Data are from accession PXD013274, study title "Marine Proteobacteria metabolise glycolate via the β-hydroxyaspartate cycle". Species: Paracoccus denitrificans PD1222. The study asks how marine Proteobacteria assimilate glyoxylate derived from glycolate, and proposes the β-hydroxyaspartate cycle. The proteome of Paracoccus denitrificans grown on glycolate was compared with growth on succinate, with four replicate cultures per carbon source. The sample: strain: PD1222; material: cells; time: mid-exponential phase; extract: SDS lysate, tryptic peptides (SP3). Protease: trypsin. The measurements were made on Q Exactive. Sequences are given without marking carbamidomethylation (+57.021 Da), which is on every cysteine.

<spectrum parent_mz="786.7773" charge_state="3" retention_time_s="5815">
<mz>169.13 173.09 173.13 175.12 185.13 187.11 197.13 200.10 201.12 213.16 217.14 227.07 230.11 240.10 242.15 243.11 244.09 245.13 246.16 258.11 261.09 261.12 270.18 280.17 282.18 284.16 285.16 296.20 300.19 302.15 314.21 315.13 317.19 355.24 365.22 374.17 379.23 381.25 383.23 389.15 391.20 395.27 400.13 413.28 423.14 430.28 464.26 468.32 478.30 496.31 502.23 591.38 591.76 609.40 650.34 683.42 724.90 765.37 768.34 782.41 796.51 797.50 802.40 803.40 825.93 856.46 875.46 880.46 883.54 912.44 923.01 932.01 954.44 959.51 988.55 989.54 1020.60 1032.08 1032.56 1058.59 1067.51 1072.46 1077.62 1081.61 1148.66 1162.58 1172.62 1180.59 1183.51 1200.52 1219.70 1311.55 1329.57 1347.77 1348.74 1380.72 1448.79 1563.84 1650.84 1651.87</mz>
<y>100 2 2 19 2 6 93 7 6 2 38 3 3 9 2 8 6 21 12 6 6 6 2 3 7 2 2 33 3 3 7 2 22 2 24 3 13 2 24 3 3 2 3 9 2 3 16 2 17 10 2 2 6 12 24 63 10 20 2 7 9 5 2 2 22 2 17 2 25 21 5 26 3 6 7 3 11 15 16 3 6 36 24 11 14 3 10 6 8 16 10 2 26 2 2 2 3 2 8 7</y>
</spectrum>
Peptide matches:
* PVVSILVSDTQAAGHSIPGVIAAR, high, 99%
Molecular formula: C104H176N30O32 | Cleavages seen: 20 of 23 | Protein: Efflux transporter, RND family, MFP subunit (Pden_2654, A1B5E7) | Precursor neutral mass: 2357.310 Da
Assignments: [(169.13, "a2+"), (173.13, "int(SI-CO)"), (175.12, "y1+"), (185.13, "int(IA)"), (187.11, "int(VS)"), (197.13, "b2+"), (200.10, "int(QA)"), (201.12, "int(SI)"), (213.16, "int(LV)"), (230.11, "int(TQ)"), (246.16, "y2+"), (270.18, "int(GVI)"), (282.18, "int(VSI-H2O)"), (296.20, "b3+"), (300.19, "int(VSI)"), (314.21, "int(SIL)"), (317.19, "y3+"), (355.24, "a4+"), (365.22, "b4-H2O+"), (383.23, "b4+"), (413.28, "int(VSIL)"), (430.28, "y4+"), (468.32, "a5+"), (478.30, "b5-H2O+"), (496.31, "b5+"), (591.38, "b6-H2O+"), (609.40, "b6+"), (683.42, "y7+"), (724.90, "y15++"), (782.41, "y16++"), (796.51, "y8+"), (825.93, "y17++"), (875.46, "y18++"), (883.54, "y9+"), (923.01, "y19-H2O++"), (932.01, "y19++"), (988.55, "y20++"), (1020.60, "y10+"), (1032.08, "y21++"), (1077.62, "y11+"), (1081.61, "y22++"), (1148.66, "y12+"), (1219.70, "y13+"), (1347.77, "y14+"), (1448.79, "y15+"), (1563.84, "y16+"), (1650.84, "y17+")]